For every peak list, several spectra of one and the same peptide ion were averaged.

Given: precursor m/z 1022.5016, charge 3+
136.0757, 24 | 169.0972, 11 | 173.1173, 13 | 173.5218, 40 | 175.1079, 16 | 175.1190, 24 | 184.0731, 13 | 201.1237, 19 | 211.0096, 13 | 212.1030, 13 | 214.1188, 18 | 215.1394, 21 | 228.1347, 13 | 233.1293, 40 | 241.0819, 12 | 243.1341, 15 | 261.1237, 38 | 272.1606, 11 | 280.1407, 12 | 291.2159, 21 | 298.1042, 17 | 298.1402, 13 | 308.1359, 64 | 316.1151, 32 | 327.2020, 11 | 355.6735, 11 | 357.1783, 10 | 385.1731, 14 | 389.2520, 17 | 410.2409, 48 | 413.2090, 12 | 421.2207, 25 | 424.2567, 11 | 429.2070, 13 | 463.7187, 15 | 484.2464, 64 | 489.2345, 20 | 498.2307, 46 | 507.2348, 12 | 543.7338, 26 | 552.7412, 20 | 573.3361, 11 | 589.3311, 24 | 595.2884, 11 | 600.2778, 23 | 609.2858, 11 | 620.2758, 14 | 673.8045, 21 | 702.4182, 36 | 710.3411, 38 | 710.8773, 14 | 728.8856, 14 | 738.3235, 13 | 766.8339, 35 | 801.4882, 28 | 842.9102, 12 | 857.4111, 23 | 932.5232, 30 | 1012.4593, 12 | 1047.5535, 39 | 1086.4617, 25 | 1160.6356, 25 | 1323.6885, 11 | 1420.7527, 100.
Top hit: (itraq4)-HMAPEFC(cam)SLEEGLPYLDMVIAETLR
Reliability: 99%
Elemental formula: C133[13C]3H213N32[15N]O41S3; Theoretical neutral mass: 3064.4830 Da; Bond coverage: 19 of 24; Stretches of unproven order: H1-M2, P4-E5, C7-S8, A21-E22, T23-L24
Fragment matches:
immonium Y: 136.0757
internal AP: 169.0972
y_1: 175.1190
internal SL: 201.1237
internal TL: 215.1394
internal PY-CO: 233.1293
internal LE: 243.1341
internal PY: 261.1237
internal EEG-H2O: 298.1042
internal APE: 298.1402
internal EEG: 316.1151
b_5++: 355.6735
y_3: 389.2520
b_2: 413.2090
b_6++: 429.2070
b_3: 484.2464
internal PYLD: 489.2345
b_8-H2O++: 543.7338
b_8++: 552.7412
y_5: 589.3311
b_9-H2O++: 600.2778
b_9++: 609.2858
internal PYLDM: 620.2758
b_10++: 673.8045
y_6: 702.4182
b_5: 710.3411
y_12++: 710.8773
b_11++: 738.3235
b_12++: 766.8339
y_7: 801.4882
b_6: 857.4111
y_8: 932.5232
y_9: 1047.5535
b_8-H2O: 1086.4617
y_10: 1160.6356
y_11: 1323.6885
y_12: 1420.7527

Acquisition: The sample was obtained from Plasmodium falciparum. Which fragmentation method? HCD.